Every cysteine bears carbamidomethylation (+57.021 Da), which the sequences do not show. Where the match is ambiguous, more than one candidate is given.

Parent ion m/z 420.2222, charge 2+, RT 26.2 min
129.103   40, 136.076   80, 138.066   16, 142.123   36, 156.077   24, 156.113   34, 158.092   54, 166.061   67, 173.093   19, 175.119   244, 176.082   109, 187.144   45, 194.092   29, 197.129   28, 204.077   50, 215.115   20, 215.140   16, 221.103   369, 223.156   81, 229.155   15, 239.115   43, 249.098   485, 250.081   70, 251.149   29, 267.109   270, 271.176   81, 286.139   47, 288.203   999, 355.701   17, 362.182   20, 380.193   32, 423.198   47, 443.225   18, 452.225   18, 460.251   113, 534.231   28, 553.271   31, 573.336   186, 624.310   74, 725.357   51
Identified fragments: y1 +R (175.119); y2 +I (288.203); y4 +GD (460.251); y5 +I (573.336); y6++ +H (355.701); b2 +EH (267.109); b3 +I (380.193); y1-NH3 (158.092); y2-NH3 (271.176); y4-NH3 (443.225); b2-H2O (249.098); b3-H2O (362.182); b5-H2O (534.231); a2 (239.115); int HI-CO (223.156); int HI (251.149); int IGD (286.139); int HIGD (423.198)
Best hit: EHIGDIR (confident, 99%)
Formula: C35H58N12O12 | Intensity explained: 69% | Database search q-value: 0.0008 | From protein: DbpA RNA binding domain protein (TDE_2592, Q73K25) | Observed mass: 838.430 Da | Order taken from the database: G4-D5

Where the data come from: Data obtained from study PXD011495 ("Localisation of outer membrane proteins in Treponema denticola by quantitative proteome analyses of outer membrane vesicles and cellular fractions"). Organism of origin: Treponema denticola ATCC 35405. Conditions of this sample: strain: ATCC 35405. Digestion protease: trypsin. The mass spectrometer was Q Exactive.